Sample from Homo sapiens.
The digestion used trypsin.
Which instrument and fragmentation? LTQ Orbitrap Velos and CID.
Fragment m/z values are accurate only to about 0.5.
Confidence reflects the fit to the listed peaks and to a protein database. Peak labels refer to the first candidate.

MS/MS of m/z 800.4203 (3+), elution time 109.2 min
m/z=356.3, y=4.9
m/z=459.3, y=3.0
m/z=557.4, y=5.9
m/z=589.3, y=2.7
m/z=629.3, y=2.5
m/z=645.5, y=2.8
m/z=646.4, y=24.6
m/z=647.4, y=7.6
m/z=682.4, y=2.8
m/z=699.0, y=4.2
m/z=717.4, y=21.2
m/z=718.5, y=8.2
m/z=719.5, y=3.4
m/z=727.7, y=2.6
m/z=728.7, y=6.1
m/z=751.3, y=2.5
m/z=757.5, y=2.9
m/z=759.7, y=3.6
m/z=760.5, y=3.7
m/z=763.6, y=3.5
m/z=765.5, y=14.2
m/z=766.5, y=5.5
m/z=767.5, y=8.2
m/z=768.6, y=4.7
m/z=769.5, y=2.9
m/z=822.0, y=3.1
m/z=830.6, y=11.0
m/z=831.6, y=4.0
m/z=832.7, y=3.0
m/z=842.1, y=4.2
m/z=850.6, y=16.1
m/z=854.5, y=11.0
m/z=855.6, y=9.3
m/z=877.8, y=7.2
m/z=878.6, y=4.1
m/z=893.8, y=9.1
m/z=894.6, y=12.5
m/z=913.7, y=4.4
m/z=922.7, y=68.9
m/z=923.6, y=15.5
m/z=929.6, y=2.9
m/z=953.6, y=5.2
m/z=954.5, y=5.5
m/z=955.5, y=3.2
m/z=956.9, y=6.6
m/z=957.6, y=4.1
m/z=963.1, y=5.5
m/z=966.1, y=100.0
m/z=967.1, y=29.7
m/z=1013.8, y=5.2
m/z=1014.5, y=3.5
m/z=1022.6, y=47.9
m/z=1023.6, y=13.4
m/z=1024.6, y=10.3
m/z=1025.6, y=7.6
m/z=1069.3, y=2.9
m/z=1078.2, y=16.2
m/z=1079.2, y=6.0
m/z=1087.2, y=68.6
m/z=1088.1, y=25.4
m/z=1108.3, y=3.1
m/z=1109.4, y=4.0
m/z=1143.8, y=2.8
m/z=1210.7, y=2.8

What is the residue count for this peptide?
22 amino acid residues.

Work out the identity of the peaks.
y4 = 589.3; y5 +G = 646.4; y6 +A = 717.4; y7 +I = 830.6; y8 +V = 929.6; y12++ = 699.0; y13++ +E = 763.6; y15++ +SS = 850.6; y16++ +S = 893.8; y17++ +G = 922.7; y18++ +S = 966.1; y19++ +L = 1022.6; y20++ +E = 1087.2; y21++ +L = 1143.8; b3 +ILE = 356.3; b21++ = 1108.3; y3-NH3 = 459.3; y20-H2O++ = 1078.2; y5 isotope = 647.4; y6 isotope = 718.5; y7 isotope = 831.6

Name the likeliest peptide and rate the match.
1. ILELSGSSSEDSEK[Label:13C(6)15N(2)]VIAGLYQR[Label:13C(6)15N(4)] [confident]

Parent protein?
DNA-dependent protein kinase catalytic subunit (PRKDC, P78527), residues 3359 to 3380.

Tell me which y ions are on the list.
y4, y5, y6, y7, y8, y12, y13, y15, y16, y17, y18, y19, y20 and y21.